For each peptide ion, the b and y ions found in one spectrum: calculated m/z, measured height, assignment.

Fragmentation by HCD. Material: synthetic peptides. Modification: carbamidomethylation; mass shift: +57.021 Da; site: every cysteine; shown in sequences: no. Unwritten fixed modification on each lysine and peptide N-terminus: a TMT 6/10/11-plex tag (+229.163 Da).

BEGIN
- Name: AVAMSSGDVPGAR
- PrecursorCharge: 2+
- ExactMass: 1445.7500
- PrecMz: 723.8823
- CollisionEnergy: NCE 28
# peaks
175.119:100(y1) 301.207:210(b1) 400.230:140(y4) 400.276:180(b2) 471.313:140(b3)
499.299:1000(y5) 602.353:100(b4) 689.385:50(b5) 758.379:30(y8) 776.417:30(b6)
845.411:60(y9) 948.466:550(b8) 976.452:50(y10) 1047.534:190(b9) 1146.557:60(y12)
1272.646:20(b12)
END

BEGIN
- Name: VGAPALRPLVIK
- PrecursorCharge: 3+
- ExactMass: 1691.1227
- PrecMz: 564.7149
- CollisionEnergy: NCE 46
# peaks
329.239:260(b1) 376.276:620(y1) 386.260:410(b2) 447.790:90(b7++) 457.297:1000(b3)
477.837:20(y6++) 489.360:530(y2) 496.316:10(b8++) 534.379:40(y7++) 552.858:40(b9++)
554.350:130(b4) 588.428:360(y3) 602.392:50(b10++) 618.424:70(y9++) 625.387:730(b5)
653.942:20(y10++) 658.934:10(b11++) 682.453:110(y11++) 701.512:130(y4) 738.471:160(b6)
798.565:460(y5) 894.572:10(b7) 954.666:10(y6) 1235.840:50(y9)
END

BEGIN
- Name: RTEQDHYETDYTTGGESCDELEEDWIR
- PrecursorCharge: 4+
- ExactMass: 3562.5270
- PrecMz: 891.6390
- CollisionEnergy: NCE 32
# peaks
175.119:345(y1) 288.203:138(y2) 430.227:207(b5++) 474.282:345(y3) 498.757:172(b6++)
502.234:310(b10+++) 580.288:103(b7++) 589.309:241(y4) 590.271:69(b12+++) 644.810:172(b8++)
695.333:69(b9++) 704.982:103(b16+++) 718.352:345(y5) 733.992:69(b17+++) 752.847:1000(b10++)
825.678:138(b19+++) 834.379:483(b11++) 847.394:724(y6) 868.693:138(b20+++) 884.902:241(b12++)
935.426:138(b13++) 949.401:69(b22+++) 960.479:379(y7) 963.937:138(b14++) 992.448:310(b15++)
1056.969:241(b16++) 1089.521:207(y8) 1100.485:69(b17++) 1204.548:276(y9) 1238.014:69(b19++)
1302.535:103(b20++) 1364.579:103(y10) 1451.611:69(y11)
END